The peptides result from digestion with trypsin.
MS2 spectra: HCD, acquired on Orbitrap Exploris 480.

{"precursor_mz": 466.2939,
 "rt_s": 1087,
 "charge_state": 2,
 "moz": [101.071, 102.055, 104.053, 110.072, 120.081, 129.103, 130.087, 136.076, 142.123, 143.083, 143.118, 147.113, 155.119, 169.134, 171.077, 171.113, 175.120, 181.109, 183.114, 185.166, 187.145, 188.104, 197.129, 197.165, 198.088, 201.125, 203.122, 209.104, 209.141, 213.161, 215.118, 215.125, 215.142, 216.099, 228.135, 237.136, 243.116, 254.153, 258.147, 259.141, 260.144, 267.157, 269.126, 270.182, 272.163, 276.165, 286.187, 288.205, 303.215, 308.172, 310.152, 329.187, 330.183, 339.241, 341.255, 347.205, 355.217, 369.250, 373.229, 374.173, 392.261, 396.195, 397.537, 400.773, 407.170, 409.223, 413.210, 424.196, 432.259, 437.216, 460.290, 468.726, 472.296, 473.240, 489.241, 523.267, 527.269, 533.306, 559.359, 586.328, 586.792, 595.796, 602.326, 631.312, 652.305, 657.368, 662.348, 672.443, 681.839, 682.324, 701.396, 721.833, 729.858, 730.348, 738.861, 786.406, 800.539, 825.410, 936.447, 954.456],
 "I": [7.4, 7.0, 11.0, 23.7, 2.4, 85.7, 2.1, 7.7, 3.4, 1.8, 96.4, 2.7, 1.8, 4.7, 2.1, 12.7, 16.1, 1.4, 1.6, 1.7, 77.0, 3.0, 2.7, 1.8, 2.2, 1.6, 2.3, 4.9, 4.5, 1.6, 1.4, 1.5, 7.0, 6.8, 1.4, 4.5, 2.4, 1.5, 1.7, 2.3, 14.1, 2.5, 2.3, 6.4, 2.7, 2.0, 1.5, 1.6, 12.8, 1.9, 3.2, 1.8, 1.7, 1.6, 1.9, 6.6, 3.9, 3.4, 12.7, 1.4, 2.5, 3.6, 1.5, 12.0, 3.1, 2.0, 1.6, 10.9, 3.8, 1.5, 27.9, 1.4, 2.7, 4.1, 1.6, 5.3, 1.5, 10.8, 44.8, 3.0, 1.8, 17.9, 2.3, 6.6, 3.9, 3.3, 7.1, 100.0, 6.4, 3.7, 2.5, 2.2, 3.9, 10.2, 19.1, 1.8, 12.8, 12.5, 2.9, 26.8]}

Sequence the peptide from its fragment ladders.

For the precursor at m/z 466.2939 in charge state 2+, the neutral mass is 930.573 Da.

y series from the C-terminal end, starting value H2O + H+ (19.018):
y1 175.120: +156.102 = R
y2 276.165: +101.045 = T
y3 347.205: +71.040 = A
y4 460.290: +113.085 = L/I
y5 559.359: +99.069 = V
y6 672.443: +113.084 = L/I
y7 800.539: +128.096 = K
Whole peptide (MH+) minus the last y ion: 131.04 = M

With a proton (1.007) as the starting point, the b ladder from the N-terminus reads:
b2 260.144: +259.137 = possibly K + M (order not shown)
b3 373.229: +113.085 = L/I
b4 472.296: +99.067 = V

The matched peptide reads MKLVLATR and has a calculated mass of 930.568 Da. Note that the steps do not separate L from I.

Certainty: confident
Assignments: {"imm. M": 104.053, "y1": 175.120, "b2-NH3": 243.116, "y2-NH3": 259.141, "b2": 260.144, "y2": 276.165, "internal-KLV": 341.255, "y3": 347.205, "b3-H2O": 355.217, "b3": 373.229, "y7-NH3^2": 392.261, "y7^2": 400.773, "y4": 460.290, "b4": 472.296, "y5": 559.359, "y6": 672.443, "y7": 800.539}
Apparently also in the isolation window: GITINTAHVEYETEKR [z=4] - b2 171.113, b3 272.163, y2 303.215, y3 432.259, y4 533.306, y5 662.348, y6 825.410, y7 954.456